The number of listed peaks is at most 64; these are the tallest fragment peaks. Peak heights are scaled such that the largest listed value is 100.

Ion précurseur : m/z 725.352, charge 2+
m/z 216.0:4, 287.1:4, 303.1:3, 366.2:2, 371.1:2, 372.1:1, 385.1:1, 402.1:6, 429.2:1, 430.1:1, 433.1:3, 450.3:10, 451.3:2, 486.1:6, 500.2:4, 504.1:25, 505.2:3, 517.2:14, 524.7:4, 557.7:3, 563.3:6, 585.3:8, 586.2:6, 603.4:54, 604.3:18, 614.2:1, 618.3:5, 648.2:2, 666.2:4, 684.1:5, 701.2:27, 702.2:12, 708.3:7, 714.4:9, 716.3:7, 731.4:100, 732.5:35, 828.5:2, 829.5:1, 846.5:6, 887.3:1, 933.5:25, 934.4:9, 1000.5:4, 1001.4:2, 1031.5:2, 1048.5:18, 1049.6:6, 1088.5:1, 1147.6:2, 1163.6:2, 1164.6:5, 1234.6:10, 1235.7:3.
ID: SQADDSDPALFRK (99%)
PTMs: none | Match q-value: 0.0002 | Source protein: Uncharacterized protein (BAE27_03725, A0A1E7YPW4) | Species: Acidithiobacillus caldus | Precursor neutral mass: 1448.689 Da
Peak identities:
m/z 216.0:4 = b2, 287.1:4 = b3, 303.1:3 = y2, 366.2:2 = ?, 371.1:2 = ?, 372.1:1 = ?, 385.1:1 = b4-NH3, 402.1:6 = b4, 429.2:1 = ?, 430.1:1 = ?, 433.1:3 = ?, 450.3:10 = y3, 451.3:2 = y3 13C, 486.1:6 = ?, 500.2:4 = b5-NH3, 504.1:25 = ?, 505.2:3 = ?, 517.2:14 = b5, 524.7:4 = y9(2+), 557.7:3 = ?, 563.3:6 = y4, 585.3:8 = ?, 586.2:6 = ?, 603.4:54 = ?, 604.3:18 = ?, 614.2:1 = ?, 618.3:5 = ?, 648.2:2 = ?, 666.2:4 = ?, 684.1:5 = ?, 701.2:27 = b7-H2O, 702.2:12 = ?, 708.3:7 = ?, 714.4:9 = y6-NH3, 716.3:7 = precursor-H2O(2+), 731.4:100 = y6, 732.5:35 = y6 13C, 828.5:2 = ?, 829.5:1 = ?, 846.5:6 = y7, 887.3:1 = b9, 933.5:25 = y8, 934.4:9 = y8 13C, 1000.5:4 = b10, 1001.4:2 = b10 13C, 1031.5:2 = ?, 1048.5:18 = y9, 1049.6:6 = y9 13C, 1088.5:1 = ?, 1147.6:2 = b11, 1163.6:2 = y10, 1164.6:5 = ?, 1234.6:10 = y11, 1235.7:3 = y11 13C.

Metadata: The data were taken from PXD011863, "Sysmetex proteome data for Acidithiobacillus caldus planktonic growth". The biological source of the sample is Acidithiobacillus caldus. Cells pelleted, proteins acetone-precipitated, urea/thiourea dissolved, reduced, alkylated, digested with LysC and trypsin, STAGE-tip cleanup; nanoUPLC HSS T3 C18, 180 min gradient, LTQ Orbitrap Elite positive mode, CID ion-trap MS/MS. Experimental condition: material: planktonic cells. Digest: trypsin. MS used: LTQ Orbitrap Elite. Fragments were measured at unit resolution, so match them within 0.5 m/z.